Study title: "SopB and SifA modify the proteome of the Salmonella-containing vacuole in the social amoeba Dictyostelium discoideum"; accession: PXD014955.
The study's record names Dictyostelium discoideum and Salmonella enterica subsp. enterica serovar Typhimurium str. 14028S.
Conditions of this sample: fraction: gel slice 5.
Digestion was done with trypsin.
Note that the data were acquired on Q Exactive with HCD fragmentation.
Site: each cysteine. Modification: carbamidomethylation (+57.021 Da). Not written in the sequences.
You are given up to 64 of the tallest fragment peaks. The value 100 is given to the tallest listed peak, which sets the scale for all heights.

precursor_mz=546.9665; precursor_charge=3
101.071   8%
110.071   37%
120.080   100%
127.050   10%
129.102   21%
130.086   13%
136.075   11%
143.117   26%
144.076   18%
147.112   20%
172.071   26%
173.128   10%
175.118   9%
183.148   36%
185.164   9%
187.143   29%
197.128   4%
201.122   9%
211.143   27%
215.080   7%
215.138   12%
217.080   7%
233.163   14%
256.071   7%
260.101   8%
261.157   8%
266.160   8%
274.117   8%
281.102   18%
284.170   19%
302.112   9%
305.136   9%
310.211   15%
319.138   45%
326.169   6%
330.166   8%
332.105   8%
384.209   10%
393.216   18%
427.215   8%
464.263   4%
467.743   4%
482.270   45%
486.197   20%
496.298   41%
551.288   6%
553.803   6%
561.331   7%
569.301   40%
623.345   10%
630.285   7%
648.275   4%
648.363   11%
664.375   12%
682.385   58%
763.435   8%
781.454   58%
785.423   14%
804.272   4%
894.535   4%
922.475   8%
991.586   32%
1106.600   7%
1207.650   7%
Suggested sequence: NGFITDPIVLSPTHK, probability 0.99
Mods: none
Elemental formula: C75H119N19O22
Monoisotopic mass: 1637.8777 Da
Precursor mass error: -0.0 ppm
Intensity explained: 75%
Cleavages seen: 10 of 14
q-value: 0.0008
From protein: Inosine-5'-monophosphate dehydrogenase (impdh, Q54QQ0)
Protein positions: 118-132
Organism: Dictyostelium discoideum
Observed mass: 1637.878 Da
Stretches of unproven order: N1-G2, I4-D6, P12-T13
Explained peaks: 120.080 is immonium F, 682.385 is y6, 781.454 is y7, 482.270 is y4, 319.138 is b3, 496.298 is y9++, 569.301 is y5, 110.071 is immonium H, 183.148 is PI-CO internal, 991.586 is y9, 187.143 is IT-CO internal, 211.143 is PI internal, 172.071 is b2, 129.102 is y1-H2O, 147.112 is y1, 284.170 is y2, 144.076 is a2, 310.211 is PIV internal, 233.163 is FI-CO internal, 130.086 is y1-NH3, 664.375 is y6-H2O, 215.138 is IT internal, 173.128 is LS-CO internal, 201.122 is LS internal, 302.112 is b3-NH3, 330.166 is ITD internal, 427.215 is ITDP internal, 763.435 is y7-H2O, 266.160 is y2-H2O, 261.157 is FI internal, 630.285 is b6-H2O, 217.080 is TD internal, 551.288 is y5-H2O, 326.169 is DPI internal, 197.128 is IT-H2O internal, 894.535 is y8, 464.263 is y4-H2O